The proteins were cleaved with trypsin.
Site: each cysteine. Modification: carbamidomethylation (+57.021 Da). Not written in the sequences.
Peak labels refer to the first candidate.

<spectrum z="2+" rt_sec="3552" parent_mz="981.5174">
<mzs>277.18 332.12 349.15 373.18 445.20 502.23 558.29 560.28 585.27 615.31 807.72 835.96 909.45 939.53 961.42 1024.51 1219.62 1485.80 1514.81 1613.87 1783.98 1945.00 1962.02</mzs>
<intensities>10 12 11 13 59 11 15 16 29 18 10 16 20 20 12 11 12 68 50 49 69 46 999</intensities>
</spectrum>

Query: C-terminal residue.
The residue is cysteine (C).

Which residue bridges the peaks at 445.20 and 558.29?
The residue matching the gap of 113.09 is leucine or isoleucine (L/I), residue mass 113.08.

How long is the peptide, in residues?
The peptide has 18 residues.

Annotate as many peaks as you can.
349.15 → y3 +GIC
585.27 → y5 +HV
909.45 → y8 +PNL
1219.62 → y11 +PVN
445.20 → b4
558.29 → b5 +L
615.31 → b6 +G
939.53 → b9 +KPV
1514.81 → b14
1613.87 → b15 +V
835.96 → b16++ +G
1783.98 → b17 +I
1962.02 → p

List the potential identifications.
* MAIELGKPVNPNLHVGIC - 0.99

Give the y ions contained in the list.
y3, y5, y8 and y11.

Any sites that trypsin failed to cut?
It has none.